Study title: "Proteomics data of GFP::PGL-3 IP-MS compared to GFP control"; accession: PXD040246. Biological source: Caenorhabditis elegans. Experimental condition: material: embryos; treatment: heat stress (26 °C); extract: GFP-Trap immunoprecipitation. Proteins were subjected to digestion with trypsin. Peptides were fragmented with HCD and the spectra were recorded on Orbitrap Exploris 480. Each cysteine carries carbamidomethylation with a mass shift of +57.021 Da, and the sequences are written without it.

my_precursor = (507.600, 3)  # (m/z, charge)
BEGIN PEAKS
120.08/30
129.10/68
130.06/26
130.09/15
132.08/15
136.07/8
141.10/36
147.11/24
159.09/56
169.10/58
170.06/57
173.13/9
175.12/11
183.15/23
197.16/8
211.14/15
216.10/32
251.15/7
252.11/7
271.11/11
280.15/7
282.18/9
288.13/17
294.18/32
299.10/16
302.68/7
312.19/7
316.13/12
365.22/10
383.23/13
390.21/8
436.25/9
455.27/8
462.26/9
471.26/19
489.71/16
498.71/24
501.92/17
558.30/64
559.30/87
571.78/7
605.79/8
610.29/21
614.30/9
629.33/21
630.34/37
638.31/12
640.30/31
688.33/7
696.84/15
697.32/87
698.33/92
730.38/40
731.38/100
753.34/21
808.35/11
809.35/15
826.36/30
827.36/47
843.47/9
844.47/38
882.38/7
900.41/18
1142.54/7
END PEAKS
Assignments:
mz,ion
147.11,y1+
294.18,y2+
638.31,y5+
753.34,y6+
900.41,y7+
1142.54,y9+
571.78,y9++
640.30,y10++
696.84,y11++
614.30,b10++
129.10,y1-H2O+
130.09,y1-NH3+
688.33,y11-NH3++
302.68,b5-NH3++
605.79,b10-NH3++
501.92,precursor-NH3+++
120.08,F immonium
Peptide candidates:
  KLHNKFDTNEFK - high
Modified residues: none
Monoisotopic mass: 1519.7783 Da
Share of listed intensity explained: 20%
Cleavages seen: 8 of 11
From protein: Protein disulfide-isomerase (pdi-3, G5ED07)
Protein's organism: Caenorhabditis elegans
Precursor neutral mass: 1519.778 Da
Order not shown by the fragments: N4-K5, T8-E10